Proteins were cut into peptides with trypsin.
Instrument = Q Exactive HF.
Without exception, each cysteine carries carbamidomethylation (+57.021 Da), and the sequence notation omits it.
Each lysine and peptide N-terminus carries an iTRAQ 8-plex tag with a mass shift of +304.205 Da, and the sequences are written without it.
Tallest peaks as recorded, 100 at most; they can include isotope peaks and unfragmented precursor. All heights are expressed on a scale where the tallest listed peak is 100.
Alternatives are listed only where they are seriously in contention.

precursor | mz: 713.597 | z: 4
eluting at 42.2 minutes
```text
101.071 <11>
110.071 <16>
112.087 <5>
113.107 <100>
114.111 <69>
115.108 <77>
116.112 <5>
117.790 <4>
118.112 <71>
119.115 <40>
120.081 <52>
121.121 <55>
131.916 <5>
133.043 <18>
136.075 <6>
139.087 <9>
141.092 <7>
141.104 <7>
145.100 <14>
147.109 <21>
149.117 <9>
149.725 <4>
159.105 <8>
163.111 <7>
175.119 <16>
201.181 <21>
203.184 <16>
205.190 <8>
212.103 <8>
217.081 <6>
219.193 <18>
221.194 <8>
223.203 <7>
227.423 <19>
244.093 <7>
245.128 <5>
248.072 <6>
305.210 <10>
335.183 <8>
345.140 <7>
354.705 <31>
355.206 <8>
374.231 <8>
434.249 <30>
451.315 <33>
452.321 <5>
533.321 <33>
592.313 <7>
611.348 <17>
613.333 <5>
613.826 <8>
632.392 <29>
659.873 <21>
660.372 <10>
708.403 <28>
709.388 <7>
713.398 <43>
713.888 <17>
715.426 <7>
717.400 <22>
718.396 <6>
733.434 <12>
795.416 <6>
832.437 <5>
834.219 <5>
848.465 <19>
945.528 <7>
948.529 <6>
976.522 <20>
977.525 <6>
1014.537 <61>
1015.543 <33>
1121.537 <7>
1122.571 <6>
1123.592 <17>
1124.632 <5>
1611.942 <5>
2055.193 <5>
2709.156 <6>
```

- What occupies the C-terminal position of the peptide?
  K, lysine.

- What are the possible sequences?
  EVVTDQFLCSGTQGDDSPCK
ID confidence: secure

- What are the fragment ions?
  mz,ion
451.315,y1
611.348,y2
708.403,y3
354.705,y3^2
434.249,b1
533.321,b2
632.392,b3
733.434,b4
848.465,b5
976.522,b6
1123.592,b7
715.426,b4-18
948.529,a6
345.140,internal TDQ
101.071,immonium Q
133.043,immonium C(cam)
305.210,cleaved tag
113.107,tag reporter
114.111,tag reporter
115.108,tag reporter
116.112,tag reporter
118.112,tag reporter
119.115,tag reporter
121.121,tag reporter
355.206,y3^2 13C
452.321,y1 13C
977.525,b6 13C

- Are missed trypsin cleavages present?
  Zero missed sites.